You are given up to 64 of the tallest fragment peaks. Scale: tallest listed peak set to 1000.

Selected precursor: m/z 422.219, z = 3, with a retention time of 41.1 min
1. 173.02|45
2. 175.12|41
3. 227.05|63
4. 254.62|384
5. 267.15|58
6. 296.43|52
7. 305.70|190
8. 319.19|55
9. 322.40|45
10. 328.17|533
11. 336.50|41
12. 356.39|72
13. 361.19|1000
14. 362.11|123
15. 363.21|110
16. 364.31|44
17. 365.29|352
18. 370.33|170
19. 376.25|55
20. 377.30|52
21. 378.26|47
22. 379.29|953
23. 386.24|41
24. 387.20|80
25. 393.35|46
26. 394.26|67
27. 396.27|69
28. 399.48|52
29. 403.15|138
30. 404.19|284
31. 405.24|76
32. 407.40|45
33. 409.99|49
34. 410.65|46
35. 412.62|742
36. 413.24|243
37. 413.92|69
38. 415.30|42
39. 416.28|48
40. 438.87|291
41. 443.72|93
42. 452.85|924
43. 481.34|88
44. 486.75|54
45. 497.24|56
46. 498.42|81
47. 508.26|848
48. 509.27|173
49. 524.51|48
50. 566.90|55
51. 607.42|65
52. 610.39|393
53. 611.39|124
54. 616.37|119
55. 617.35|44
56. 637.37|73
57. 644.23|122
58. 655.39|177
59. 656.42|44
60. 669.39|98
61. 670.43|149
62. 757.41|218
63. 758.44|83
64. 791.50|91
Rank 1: IRGPGEFFGER (prob. 99%)
Modifications: none; Elemental formula: C57H85N17O16; Theoretical neutral mass: 1263.6360 Da; Intensity explained: 60%; Observed mass: 1263.635 Da; Residues the ladder does not order: I1-R2, G3-G5, G9-E10
Identified fragments:
1. 173.02|45 n/a
2. 175.12|41 y1
3. 227.05|63 n/a
4. 254.62|384 y4(2+)
5. 267.15|58 n/a
6. 296.43|52 n/a
7. 305.70|190 b6(2+)
8. 319.19|55 n/a
9. 322.40|45 n/a
10. 328.17|533 y5(2+)
11. 336.50|41 n/a
12. 356.39|72 n/a
13. 361.19|1000 y3
14. 362.11|123 y3 13C
15. 363.21|110 n/a
16. 364.31|44 n/a
17. 365.29|352 n/a
18. 370.33|170 b7-18(2+)
19. 376.25|55 n/a
20. 377.30|52 n/a
21. 378.26|47 n/a
22. 379.29|953 b7(2+)
23. 386.24|41 n/a
24. 387.20|80 n/a
25. 393.35|46 n/a
26. 394.26|67 n/a
27. 396.27|69 n/a
28. 399.48|52 n/a
29. 403.15|138 n/a
30. 404.19|284 n/a
31. 405.24|76 n/a
32. 407.40|45 n/a
33. 409.99|49 n/a
34. 410.65|46 n/a
35. 412.62|742 n/a
36. 413.24|243 n/a
37. 413.92|69 n/a
38. 415.30|42 n/a
39. 416.28|48 n/a
40. 438.87|291 n/a
41. 443.72|93 b8-18(2+)
42. 452.85|924 b8(2+)
43. 481.34|88 b5
44. 486.75|54 n/a
45. 497.24|56 n/a
46. 498.42|81 y9(2+)
47. 508.26|848 y4
48. 509.27|173 y4 13C
49. 524.51|48 n/a
50. 566.90|55 n/a
51. 607.42|65 n/a
52. 610.39|393 b6
53. 611.39|124 b6 13C
54. 616.37|119 n/a
55. 617.35|44 n/a
56. 637.37|73 n/a
57. 644.23|122 n/a
58. 655.39|177 y5
59. 656.42|44 y5 13C
60. 669.39|98 n/a
61. 670.43|149 n/a
62. 757.41|218 b7
63. 758.44|83 b7 13C
64. 791.50|91 n/a

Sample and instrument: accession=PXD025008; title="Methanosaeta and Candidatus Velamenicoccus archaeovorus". Sample details: run type: fraction series; organism: Methanosaeta and Candidatus Velamenicoccus archaeovorus (enrichment culture); material: cells; medium: methanogenic medium with limonene as carbon source; extract: 10 000 S pellet (10kS cells); fraction: gel slice 01. Peptides were produced with trypsin as the protease. Instrument: LTQ Orbitrap Velos (fragmentation by CID). Fragment masses are of low resolution, good to about 0.5 m/z.